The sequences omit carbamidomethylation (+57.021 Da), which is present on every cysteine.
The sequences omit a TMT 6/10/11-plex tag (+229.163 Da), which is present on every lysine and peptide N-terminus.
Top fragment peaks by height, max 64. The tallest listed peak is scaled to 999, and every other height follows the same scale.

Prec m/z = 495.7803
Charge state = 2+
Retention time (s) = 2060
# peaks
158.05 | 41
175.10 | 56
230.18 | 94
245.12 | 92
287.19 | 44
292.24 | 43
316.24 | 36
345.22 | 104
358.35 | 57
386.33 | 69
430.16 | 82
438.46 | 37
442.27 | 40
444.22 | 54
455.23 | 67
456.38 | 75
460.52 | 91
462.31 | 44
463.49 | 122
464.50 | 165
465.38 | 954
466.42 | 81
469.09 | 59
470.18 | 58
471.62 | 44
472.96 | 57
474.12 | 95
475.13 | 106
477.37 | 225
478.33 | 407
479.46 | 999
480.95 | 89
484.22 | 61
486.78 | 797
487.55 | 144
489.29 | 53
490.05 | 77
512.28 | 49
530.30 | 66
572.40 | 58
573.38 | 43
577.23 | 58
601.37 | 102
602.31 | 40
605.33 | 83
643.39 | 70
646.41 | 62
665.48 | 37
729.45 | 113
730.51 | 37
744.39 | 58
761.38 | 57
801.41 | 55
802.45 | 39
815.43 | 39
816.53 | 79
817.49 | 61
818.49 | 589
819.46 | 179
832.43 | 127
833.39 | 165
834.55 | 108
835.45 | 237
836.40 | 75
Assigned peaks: y1 +R at 175.10, y6 at 605.33, b1 +G at 287.19, b2 +V at 386.33, b5 +GSA at 601.37, b6 +Q at 729.45, b7 +S at 816.53, y1-NH3 at 158.05, y2-NH3 at 245.12, y4-NH3 at 444.22, b4-H2O at 512.28, a2 at 358.35, p-H2O++ at 486.78, b5 iso1 at 602.31, b6 iso1 at 730.51
Proposed peptide: GVGSAQSR, probability 95%
Modifications: only the fixed ones
Error: +0.4 ppm
Explained intensity: 20%
Backbone bonds with an ion: 5 of 7
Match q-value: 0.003
Protein's organism: Homo sapiens
Order taken from the database: G3-A5

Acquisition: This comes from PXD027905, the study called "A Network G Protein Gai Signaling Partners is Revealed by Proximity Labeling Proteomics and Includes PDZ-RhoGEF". The sample was obtained from Homo sapiens. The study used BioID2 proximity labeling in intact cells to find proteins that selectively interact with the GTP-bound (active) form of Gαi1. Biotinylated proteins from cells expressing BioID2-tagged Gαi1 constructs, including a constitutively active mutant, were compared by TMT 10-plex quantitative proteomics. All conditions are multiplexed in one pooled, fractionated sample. Digestion of the proteins employed trypsin. Peptides were fragmented with CID and the spectra were recorded on Orbitrap Fusion. The fragment scans are low resolution (about ±0.5 m/z).